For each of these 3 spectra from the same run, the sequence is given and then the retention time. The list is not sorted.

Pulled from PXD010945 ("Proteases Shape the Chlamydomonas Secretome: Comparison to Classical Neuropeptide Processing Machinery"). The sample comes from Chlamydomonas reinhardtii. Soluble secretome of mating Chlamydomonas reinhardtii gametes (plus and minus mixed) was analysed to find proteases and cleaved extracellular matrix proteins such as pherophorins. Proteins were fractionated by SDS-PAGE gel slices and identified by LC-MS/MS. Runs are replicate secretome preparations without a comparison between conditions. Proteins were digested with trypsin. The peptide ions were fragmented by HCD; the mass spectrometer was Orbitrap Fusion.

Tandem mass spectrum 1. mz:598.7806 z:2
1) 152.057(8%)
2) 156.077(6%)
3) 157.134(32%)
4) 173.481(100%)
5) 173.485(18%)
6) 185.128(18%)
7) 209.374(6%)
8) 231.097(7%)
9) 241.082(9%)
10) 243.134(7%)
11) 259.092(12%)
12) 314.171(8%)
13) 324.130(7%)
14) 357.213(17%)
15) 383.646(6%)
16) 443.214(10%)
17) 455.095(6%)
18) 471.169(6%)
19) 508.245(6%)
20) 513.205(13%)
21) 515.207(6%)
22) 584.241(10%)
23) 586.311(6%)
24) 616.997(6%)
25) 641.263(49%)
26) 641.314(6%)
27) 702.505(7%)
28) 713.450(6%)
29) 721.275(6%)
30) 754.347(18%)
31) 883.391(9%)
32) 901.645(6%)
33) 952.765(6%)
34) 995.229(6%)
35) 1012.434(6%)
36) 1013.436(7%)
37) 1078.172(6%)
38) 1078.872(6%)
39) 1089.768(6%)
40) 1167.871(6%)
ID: ALEEIGAGDQGH 0.99
Matched peaks:
641.263  y_7
157.134  a_2
185.128  b_2
754.347  y_8
513.205  y_5
443.214  b_4
584.241  y_6
883.391  y_9
314.171  b_3
1013.436  y_10 iso1
324.130  y_3-NH3
156.077  y_1
1012.434  y_10
Eluted at 41.8 min

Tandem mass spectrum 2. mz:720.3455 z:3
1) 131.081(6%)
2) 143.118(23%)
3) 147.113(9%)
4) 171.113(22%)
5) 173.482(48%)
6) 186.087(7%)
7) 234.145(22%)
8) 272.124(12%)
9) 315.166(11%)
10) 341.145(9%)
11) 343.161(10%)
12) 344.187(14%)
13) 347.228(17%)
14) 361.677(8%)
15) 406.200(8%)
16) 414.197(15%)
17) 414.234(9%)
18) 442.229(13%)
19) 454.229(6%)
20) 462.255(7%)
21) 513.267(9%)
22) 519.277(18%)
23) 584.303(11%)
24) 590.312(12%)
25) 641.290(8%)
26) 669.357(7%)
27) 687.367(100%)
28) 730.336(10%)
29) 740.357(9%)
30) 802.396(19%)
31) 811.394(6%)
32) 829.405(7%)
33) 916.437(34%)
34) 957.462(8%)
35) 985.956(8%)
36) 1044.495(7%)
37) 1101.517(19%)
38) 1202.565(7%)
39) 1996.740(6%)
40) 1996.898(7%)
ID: VAN[+0.9840]GVAASSAAGTGQNDPAGDISK 0.98
Matched peaks:
687.367  y_7
916.437  y_9
143.118  a_2
234.145  y_2
171.113  b_2
802.396  y_8
1101.517  y_11
519.277  y_5
347.228  y_3
344.187  y_7++
442.229  b_5
590.312  y_6
272.124  internal N[+0.9840]GV
315.166  a_4
584.303  b_7
343.161  b_4
513.267  b_6
147.113  y_1
341.145  internal DPAG
414.234  a_5
740.357  b_9-H2O
985.956  y_22-H2O++
957.462  b_12
829.405  b_10
1202.565  y_12
669.357  y_7-H2O
462.255  y_4
186.087  internal GQ
1044.495  y_10
811.394  b_10-H2O
454.229  internal PAGDI
Eluted at 49.0 min

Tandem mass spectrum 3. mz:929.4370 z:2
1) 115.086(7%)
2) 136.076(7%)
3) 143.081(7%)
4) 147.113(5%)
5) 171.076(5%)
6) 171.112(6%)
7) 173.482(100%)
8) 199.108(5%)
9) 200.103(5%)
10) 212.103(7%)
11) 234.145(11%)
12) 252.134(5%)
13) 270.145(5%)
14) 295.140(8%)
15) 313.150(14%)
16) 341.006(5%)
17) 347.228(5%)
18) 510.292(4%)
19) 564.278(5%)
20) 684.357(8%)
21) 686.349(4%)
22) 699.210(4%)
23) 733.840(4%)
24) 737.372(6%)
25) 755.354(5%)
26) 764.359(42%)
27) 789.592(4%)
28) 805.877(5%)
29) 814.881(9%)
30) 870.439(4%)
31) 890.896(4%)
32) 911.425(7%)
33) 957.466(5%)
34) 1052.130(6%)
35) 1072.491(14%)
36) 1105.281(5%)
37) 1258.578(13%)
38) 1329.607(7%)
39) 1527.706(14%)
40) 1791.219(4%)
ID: AASTPTAWDSWSSYISK 0.99
Matched peaks:
764.359  y_13++
1527.706  y_13
313.150  b_4-H2O
1072.491  y_9
1258.578  y_10
234.145  y_2
814.881  y_14++
684.357  y_6
1329.607  y_11
143.081  b_2
212.103  b_3-H2O
115.086  a_2
136.076  immonium Y
171.112  internal TP-CO
347.228  y_3
957.466  y_8
252.134  internal PTA-H2O
755.354  y_13-H2O++
805.877  y_14-H2O++
147.113  y_1
270.145  internal PTA
199.108  internal TP
510.292  y_4
870.439  y_7
Eluted at 104.3 min